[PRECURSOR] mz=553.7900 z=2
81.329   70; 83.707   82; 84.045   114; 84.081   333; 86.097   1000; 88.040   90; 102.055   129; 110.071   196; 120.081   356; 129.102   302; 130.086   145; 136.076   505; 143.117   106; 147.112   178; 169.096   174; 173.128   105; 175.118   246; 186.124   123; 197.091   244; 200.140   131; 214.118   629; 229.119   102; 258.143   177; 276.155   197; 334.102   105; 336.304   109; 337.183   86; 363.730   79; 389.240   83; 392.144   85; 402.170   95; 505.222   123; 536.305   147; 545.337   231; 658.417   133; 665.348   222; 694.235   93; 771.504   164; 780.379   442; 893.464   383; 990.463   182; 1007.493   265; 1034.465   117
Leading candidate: VNLDEFLEK (99%)
Modified residues: none; Monoisotopic mass: 1105.5655 Da; Error: -0.1 ppm; Backbone bonds with an ion: 8 of 8; Source protein: histidine kinase (BATR1942_09435, A0ABM5LY18); Neutral mass: 1105.565 Da; Order not fixed by the main ion series: none
Explained peaks:
147.112 y1
276.155 y2
389.240 y3
536.305 y4
665.348 y5
780.379 y6
893.464 y7
1007.493 y8
214.118 b2
129.102 y1-H2O
130.086 y1-NH3
258.143 y2-H2O
990.463 y8-NH3
197.091 b2-NH3
186.124 a2
229.119 internal-LD
392.144 internal-DEF
84.045 immonium E-H2O
84.081 immonium K-NH3
86.097 immonium L/I
88.040 immonium D
102.055 immonium E
120.081 immonium F

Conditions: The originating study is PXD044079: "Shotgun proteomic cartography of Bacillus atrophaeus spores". The origin of the sample is Bacillus atrophaeus ATCC 9372. Protease: trypsin. The instrument was Q Exactive HF.